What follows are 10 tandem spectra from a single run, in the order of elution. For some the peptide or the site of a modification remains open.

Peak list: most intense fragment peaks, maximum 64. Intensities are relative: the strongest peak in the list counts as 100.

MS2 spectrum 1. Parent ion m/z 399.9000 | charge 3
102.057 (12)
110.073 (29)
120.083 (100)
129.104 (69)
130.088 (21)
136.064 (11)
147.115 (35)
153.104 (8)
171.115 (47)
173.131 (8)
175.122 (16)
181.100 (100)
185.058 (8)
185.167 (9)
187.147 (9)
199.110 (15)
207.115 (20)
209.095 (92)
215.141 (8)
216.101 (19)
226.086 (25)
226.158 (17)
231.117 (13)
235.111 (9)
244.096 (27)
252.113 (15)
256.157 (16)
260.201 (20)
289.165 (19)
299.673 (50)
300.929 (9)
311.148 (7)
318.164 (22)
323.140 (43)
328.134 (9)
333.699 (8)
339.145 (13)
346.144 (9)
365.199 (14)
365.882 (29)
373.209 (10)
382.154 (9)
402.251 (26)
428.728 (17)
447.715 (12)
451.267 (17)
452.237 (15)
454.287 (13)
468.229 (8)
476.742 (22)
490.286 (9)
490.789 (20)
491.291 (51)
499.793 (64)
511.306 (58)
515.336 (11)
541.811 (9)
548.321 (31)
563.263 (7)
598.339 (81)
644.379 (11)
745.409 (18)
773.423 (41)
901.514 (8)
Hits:
1) TPPKEEIINR via the M+1 peak, probability 0.50
2) TPPKEELINR via the M+1 peak, probability 0.50
Assigned peaks, assuming the first: b2-18 = 181.10; y8^2+ = 499.79; y8-18^2+ isotope = 491.29; a2 = 171.12; y6 = 773.42; y9^2+ = 548.32; y9^3+ = 365.88; y3 = 402.25; y8-18^2+ = 490.79; y2 = 289.17; y7^2+ = 451.27; y1 = 175.12; b2 = 199.11; imm(E) = 102.06; y4 = 515.34; y5 = 644.38; y7 = 901.51

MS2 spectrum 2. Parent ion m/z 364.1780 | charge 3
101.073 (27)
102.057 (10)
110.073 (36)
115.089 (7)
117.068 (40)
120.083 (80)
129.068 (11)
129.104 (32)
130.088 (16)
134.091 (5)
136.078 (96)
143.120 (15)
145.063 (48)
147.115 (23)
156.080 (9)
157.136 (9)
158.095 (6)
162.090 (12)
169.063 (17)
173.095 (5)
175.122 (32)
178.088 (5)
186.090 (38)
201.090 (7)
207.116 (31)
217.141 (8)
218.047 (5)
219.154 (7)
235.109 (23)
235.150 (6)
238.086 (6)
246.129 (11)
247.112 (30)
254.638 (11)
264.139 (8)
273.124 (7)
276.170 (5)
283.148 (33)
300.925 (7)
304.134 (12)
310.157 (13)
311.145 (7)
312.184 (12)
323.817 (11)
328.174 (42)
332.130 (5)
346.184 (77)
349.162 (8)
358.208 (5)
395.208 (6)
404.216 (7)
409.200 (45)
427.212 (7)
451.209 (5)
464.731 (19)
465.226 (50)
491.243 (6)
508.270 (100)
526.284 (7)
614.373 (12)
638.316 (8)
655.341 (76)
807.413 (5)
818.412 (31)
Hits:
1) SGQYFVN[-17.0265]HR, probability 0.75
Assigned peaks: y4 = 508.27; imm(Y) = 136.08; imm(F) = 120.08; y5 = 655.34; y7-17^2+ = 465.23; b2 = 145.06; y3 = 409.20; y5^2+ = 328.17; a2 = 117.07; int. GQ = 186.09; imm(H) = 110.07; int. YF-28 = 283.15; y1 = 175.12; y6 = 818.41; imm(Q) = 101.07; y2 = 312.18; y4-17^2+ = 246.13; y4^2+ = 254.64; y5-17 = 638.32; int. YF = 311.15; b3 = 273.12; y1-17 = 158.10; y4-17 = 491.24

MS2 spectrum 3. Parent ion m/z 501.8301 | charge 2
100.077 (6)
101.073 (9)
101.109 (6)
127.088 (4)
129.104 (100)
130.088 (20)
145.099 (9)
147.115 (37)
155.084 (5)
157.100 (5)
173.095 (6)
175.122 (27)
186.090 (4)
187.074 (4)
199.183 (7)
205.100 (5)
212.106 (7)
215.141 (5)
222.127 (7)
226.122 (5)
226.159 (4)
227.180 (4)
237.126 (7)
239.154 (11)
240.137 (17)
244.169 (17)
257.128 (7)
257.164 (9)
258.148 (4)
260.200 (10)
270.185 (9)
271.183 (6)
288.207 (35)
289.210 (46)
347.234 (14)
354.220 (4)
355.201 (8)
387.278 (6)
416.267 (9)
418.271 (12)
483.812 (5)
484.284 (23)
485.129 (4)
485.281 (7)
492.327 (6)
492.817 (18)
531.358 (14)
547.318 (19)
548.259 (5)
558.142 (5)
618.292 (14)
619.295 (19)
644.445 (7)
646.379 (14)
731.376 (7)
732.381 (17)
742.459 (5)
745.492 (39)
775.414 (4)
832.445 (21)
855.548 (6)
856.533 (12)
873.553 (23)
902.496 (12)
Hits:
1) KQTILASLK via the M+1 peak, probability 0.99
Assigned peaks: y1-18 = 129.10; y7 = 745.49; y1 = 147.12; y8 = 873.55; y1-17 = 130.09; precursor-17^2+ = 492.82; b2-17 = 240.14; y3 = 347.23; y5 = 531.36; y4 = 418.27; y8-17 = 856.53; b2-18 = 239.15; y2 = 260.20; b2 = 257.16; imm(Q) = 101.07; y6 = 644.45; b8 = 855.55; a1 = 101.11; precursor-18^2+ = 492.33; b7 = 742.46

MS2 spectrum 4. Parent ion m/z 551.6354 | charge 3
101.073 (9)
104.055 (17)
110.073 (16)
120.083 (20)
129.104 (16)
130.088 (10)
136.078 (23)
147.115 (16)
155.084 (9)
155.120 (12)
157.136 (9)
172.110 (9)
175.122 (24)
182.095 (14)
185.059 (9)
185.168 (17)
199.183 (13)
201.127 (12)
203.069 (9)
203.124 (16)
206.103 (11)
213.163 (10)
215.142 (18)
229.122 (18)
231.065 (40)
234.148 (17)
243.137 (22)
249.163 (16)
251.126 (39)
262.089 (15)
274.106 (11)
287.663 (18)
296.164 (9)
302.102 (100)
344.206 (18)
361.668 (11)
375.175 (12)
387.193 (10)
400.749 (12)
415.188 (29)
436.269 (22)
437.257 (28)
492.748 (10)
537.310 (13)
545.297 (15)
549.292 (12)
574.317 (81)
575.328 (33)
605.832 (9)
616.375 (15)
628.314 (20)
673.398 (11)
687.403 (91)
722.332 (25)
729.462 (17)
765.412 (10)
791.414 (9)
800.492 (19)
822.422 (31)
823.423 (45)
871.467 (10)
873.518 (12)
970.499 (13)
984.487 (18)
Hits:
1) QAIELIDQIHQESK via the M+1 peak, probability 0.95
Assigned peaks: y5 = 628.31; y8 = 984.49; y2 = 234.15; y1 = 147.12; imm(H) = 110.07; y1-18 = 129.10; precursor-18^3+ = 545.30; b2-18 = 182.10; b5-18 = 537.31; y9^2+ = 549.29; y1-17 = 130.09; y8^2+ = 492.75; a2 = 172.11; b3-17 = 296.16; a1 = 101.07; y10^2+ = 605.83

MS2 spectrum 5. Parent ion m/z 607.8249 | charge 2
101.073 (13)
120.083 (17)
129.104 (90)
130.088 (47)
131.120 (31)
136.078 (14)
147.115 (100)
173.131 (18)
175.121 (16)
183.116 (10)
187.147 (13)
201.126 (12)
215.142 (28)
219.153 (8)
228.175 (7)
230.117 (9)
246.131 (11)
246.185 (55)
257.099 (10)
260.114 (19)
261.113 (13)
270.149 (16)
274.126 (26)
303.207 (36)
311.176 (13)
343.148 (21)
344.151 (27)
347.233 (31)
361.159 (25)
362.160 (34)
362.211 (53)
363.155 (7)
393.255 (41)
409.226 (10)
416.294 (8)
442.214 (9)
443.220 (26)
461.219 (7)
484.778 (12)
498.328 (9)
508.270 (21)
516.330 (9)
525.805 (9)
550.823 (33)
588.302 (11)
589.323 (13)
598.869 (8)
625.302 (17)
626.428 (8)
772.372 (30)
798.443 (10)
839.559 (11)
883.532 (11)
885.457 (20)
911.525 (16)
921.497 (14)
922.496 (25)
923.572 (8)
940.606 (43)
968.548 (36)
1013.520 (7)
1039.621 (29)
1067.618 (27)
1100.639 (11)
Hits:
1) VTQLFTDAYR via the M+1 peak, probability 0.95
Assigned peaks: y6 = 772.37; y7 = 885.46; a2 = 173.13; imm(F) = 120.08; y5 = 625.30; y1 = 175.12; imm(Y) = 136.08; b3-18 = 311.18; imm(Q) = 101.07; b2 = 201.13; y3 = 409.23; b2-18 = 183.12; y8 = 1013.52

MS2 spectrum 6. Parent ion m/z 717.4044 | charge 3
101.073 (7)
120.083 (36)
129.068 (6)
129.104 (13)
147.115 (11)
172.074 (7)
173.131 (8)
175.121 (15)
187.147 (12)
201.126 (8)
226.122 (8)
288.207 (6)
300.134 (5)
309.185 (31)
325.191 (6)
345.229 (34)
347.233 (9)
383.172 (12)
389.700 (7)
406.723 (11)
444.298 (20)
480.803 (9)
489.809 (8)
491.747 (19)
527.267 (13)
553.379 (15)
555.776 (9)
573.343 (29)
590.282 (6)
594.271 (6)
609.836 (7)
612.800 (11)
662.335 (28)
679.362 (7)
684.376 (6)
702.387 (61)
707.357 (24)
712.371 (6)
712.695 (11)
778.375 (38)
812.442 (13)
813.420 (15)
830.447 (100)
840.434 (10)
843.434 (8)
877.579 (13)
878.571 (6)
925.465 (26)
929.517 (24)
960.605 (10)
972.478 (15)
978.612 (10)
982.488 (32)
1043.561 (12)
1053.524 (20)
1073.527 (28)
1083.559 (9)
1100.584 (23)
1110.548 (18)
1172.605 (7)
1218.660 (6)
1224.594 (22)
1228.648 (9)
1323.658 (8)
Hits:
1) KPITIPAGVTVTENGN[-17.0265]DITVK, probability 0.25
2) KPITIPAGVTVTEN[-17.0265]GNDITVK, probability 0.15
Assigned peaks, assuming the first: y10 = 1073.53; b5 = 553.38; y9 = 972.48; y1-18 = 129.10; y1 = 147.12; b10-18 = 960.61; b10 = 978.61; y3 = 347.23; b10-18^2+ = 480.80; y8 = 843.43; b10^2+ = 489.81; y11 = 1172.61

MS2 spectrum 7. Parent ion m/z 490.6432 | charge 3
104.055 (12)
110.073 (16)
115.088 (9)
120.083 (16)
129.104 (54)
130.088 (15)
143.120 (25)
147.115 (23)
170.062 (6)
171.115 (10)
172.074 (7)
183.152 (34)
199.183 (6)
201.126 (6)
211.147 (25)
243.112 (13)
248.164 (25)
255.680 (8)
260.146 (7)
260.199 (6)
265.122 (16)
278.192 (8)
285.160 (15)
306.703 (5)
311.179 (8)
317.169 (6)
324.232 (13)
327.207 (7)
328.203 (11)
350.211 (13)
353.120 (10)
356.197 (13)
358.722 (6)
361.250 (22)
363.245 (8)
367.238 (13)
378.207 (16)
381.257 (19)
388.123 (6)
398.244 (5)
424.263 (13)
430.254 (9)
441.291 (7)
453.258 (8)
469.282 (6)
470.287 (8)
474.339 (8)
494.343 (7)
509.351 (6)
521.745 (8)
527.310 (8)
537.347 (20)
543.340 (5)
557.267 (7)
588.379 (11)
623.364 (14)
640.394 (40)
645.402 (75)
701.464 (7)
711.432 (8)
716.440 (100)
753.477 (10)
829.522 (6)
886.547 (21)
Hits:
1) MKPIIGIAGNLLTK via the M+1 peak, probability 0.99
Assigned peaks: y7 = 716.44; y6 = 645.40; y1-18 = 129.10; b6 = 640.39; int. PI-28 = 183.15; int. PI = 211.15; y2 = 248.16; int. IG-28 = 143.12; y1 = 147.12; y3 = 361.25; y9 = 886.55; int. PIIG = 381.26; y1-17 = 130.09; int. GNL = 285.16; b6-17 = 623.36; int. PII = 324.23; int. IAGN = 356.20; y7-17^2+ = 350.21; int. AGN = 243.11; imm(M) = 104.06; y5 = 588.38; int. IG = 171.12; b7 = 753.48; y4 = 474.34; b4 = 470.29; b4-17 = 453.26; int. GN = 172.07; b2 = 260.15; int. PIIGI = 494.34; y8 = 829.52; y7^2+ = 358.72; int. GNLL = 398.24

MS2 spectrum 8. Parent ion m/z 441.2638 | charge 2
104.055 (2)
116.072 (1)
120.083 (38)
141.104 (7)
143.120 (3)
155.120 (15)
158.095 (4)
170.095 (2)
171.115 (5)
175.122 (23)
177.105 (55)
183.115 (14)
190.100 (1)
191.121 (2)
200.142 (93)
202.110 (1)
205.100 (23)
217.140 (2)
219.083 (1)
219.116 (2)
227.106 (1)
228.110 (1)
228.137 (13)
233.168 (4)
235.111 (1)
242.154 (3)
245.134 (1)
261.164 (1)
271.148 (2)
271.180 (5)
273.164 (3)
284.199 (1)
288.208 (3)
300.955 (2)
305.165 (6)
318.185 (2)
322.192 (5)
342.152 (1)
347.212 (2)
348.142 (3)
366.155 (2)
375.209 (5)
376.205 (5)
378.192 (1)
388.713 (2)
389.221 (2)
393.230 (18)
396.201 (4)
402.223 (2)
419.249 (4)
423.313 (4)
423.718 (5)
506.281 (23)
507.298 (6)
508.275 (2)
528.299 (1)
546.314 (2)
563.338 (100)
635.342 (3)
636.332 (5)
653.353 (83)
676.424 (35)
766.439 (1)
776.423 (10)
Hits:
1) GFIGIAFR via the M+1 peak, probability 0.99
Assigned peaks: y5 = 563.34; a2 = 177.11; imm(F) = 120.08; y6 = 676.42; b2 = 205.10; y1 = 175.12; y3 = 393.23; y2-17 = 305.17; b4 = 375.21; y3-17 = 376.21; int. IG = 171.12; y2 = 322.19; int. FI-28 = 233.17; y1-17 = 158.10; int. IG-28 = 143.12; int. GIA = 242.15; b3 = 318.19; int. GIAF = 389.22; y5-17 = 546.31; a4 = 347.21; int. AF = 219.12; int. AF-28 = 191.12; int. IGI = 284.20; int. FI = 261.16

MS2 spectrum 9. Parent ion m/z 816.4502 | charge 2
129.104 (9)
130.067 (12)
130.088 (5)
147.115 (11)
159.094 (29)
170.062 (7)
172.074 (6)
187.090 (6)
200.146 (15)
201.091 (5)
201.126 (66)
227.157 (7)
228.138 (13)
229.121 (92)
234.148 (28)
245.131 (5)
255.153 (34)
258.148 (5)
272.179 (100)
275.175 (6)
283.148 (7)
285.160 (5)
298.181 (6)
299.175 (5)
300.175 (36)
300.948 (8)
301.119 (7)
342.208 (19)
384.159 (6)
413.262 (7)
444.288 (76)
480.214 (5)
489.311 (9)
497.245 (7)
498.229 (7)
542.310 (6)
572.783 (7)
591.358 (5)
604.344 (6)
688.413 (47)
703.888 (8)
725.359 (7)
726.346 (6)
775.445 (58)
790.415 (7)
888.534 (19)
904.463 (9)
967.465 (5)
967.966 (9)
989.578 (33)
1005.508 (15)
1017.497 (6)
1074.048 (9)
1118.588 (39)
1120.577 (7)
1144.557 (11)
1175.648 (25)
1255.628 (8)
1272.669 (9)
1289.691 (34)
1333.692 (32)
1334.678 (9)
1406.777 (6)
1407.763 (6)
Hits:
1) DLINGETISPFPISK via the M+1 peak, probability 0.99
Assigned peaks: b2 = 229.12; y4 = 444.29; a2 = 201.13; y7 = 775.45; y6 = 688.41; y12 = 1289.69; y9 = 989.58; y2 = 234.15; y11 = 1175.65; b3 = 342.21; y8 = 888.53; int. IN = 228.14; y1 = 147.12; y12-17 = 1272.67; y1-18 = 129.10; int. NGE = 301.12; b7-18 = 725.36; int. NG = 172.07; b7-17 = 726.35; int. ISP = 298.18; int. PF = 245.13; int. ING = 285.16; y1-17 = 130.09; y5 = 591.36

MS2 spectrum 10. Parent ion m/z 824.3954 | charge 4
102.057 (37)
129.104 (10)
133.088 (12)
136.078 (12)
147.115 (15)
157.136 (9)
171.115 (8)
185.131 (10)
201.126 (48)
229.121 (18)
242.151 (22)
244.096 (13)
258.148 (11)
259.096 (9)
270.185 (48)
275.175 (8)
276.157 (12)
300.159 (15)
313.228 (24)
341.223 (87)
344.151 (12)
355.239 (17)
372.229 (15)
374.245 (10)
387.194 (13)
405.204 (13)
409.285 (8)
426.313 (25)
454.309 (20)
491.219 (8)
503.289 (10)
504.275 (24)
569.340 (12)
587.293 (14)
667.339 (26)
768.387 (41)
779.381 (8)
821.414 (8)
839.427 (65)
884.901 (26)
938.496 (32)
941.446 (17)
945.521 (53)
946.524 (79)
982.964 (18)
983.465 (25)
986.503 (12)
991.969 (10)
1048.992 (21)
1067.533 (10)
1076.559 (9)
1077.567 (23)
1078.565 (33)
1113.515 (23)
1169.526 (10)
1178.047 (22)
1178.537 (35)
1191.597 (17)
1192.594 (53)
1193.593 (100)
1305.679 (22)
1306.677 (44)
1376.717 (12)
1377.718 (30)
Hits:
1) DIDFLFEHQHQWGDLTNEEVATYVEEK via the M+2 peak, probability 0.99
Assigned peaks: y7 = 839.43; a2 = 201.13; y6 = 768.39; imm(E) = 102.06; y8 = 938.50; b14^2+ = 884.90; y5 = 667.34; b16-18^2+ isotope = 983.47; y4 = 504.28; b18^2+ = 1113.52; b17^2+ = 1048.99; b16-18^2+ = 982.96; b2 = 229.12; b15^2+ = 941.45; int. EVA = 300.16; y1 = 147.12; y3 = 405.20; y3-18 = 387.19; y2 = 276.16; imm(Y) = 136.08; b3 = 344.15; y2-18 = 258.15; b19-17^2+ = 1169.53; y9 = 1067.53; y1-18 = 129.10; b16^2+ = 991.97; y7-18 = 821.41; b4 = 491.22

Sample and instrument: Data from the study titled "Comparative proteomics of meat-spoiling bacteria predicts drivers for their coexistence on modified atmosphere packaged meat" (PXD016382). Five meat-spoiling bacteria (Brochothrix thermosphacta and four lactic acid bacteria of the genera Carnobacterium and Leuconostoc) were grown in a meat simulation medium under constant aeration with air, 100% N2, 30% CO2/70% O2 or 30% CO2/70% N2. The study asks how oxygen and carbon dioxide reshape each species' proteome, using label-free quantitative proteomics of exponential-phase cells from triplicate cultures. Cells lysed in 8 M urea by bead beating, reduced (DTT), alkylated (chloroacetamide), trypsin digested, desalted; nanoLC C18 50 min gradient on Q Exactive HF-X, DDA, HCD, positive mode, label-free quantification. The digestion used trypsin. The fragmentation method was HCD, and the measurements were made on Q Exactive HF-X.